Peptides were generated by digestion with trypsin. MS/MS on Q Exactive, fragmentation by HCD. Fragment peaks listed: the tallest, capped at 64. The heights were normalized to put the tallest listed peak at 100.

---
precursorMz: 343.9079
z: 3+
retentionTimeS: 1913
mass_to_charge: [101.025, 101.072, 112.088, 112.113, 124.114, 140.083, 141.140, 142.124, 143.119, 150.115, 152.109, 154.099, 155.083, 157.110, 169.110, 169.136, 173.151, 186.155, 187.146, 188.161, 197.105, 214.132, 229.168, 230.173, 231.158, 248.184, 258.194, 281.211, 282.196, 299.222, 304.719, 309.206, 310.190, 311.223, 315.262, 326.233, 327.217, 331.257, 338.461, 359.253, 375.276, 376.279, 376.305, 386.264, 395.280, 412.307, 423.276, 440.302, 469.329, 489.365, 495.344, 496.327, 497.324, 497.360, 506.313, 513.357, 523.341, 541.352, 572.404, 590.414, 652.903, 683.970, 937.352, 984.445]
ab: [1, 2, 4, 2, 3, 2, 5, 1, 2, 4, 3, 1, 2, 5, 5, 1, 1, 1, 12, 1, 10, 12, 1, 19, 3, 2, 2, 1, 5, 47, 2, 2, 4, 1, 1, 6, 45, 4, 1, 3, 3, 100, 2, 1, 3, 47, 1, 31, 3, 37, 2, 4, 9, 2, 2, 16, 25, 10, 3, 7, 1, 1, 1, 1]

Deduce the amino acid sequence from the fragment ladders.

From precursor m/z 343.9079 and charge 3+, the neutral mass comes to 1028.702 Da.

y ladder, starting at 19.018 for water plus a proton, read from the C-terminus:
y1 376.279: +357.261 = K(+229.16)
y2 489.365: +113.086 = L/I
y3 590.414: +101.049 = T
The last y ion falls 439.30 short of MH+, which corresponds to a gap, left open

b fragments, read from the N-terminus, starting with one proton (1.007):
b2 214.132: +213.125 = a gap that could be G + R, or N + V
b3 327.217: +113.085 = L/I
b4 440.302: +113.085 = L/I
b5 541.352: +101.050 = T
The whole peptide (MH+ - H2O) lies 470.35 above the last b ion, matching a gap that could be K(+229.16) + L/I

Sequence with mass gaps: (213.125 Da)LLTLK(+229.16). L = Leu or Ile.

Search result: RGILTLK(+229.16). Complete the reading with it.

RG accounts for the 213.125 gap (calc. 213.123).
The peptide's calculated mass is 1028.691 Da.

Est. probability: 99%
Identified fragments: 112.088 [imm(R-NH3)], 197.105 [b2-NH3+], 214.132 [b2+], 230.173 [tag ion], 299.222 [a3+], 309.206 [b3-H2O+], 310.190 [b3-NH3+], 327.217 [b3+], 359.253 [y1-NH3+], 376.279 [y1+], 412.307 [a4+], 423.276 [b4-NH3+], 440.302 [b4+], 489.365 [y2+], 513.357 [a5+], 523.341 [b5-H2O+], 541.352 [b5+], 572.404 [y3-H2O+], 590.414 [y3+]